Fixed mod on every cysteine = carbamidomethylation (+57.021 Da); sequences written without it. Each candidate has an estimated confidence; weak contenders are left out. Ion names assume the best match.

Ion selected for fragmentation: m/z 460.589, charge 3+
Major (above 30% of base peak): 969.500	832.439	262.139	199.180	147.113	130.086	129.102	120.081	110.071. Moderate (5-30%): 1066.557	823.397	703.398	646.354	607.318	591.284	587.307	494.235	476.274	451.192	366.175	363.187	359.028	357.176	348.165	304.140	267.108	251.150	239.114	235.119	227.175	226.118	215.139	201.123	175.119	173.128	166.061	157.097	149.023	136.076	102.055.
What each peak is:
| m/z | ion |
|---|---|
| 147.113 | y1 |
| 262.139 | y2 |
| 363.187 | y3 |
| 476.274 | y4 |
| 703.398 | y6 |
| 832.439 | y7 |
| 969.500 | y8 |
| 1066.557 | y9 |
| 227.175 | b2 |
| 129.102 | y1-H2O |
| 130.086 | y1-NH3 |
| 587.307 | y5-NH3 |
| 199.180 | a2 |
| 173.128 | int IS-CO |
| 201.123 | int IS |
| 215.139 | int IT |
| 235.119 | int PH |
| 239.114 | int HE-CO |
| 267.108 | int HE |
| 348.165 | int HEV-H2O |
| 357.176 | int EVQ |
| 366.175 | int HEV |
| 451.192 | int SPHE |
| 494.235 | int HEVQ |
| 591.284 | int PHEVQ |
| 102.055 | immonium E |
| 110.071 | immonium H |
Match: LISPHEVQITDK, almost certain, 99%
Mods: none; Monoisotopic mass: 1378.7456 Da; Explained intensity: 80%; Residues whose order the peaks leave open: V7-Q8

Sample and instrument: The sample material stems from Schistosoma mansoni. Peptides were generated by digestion with trypsin.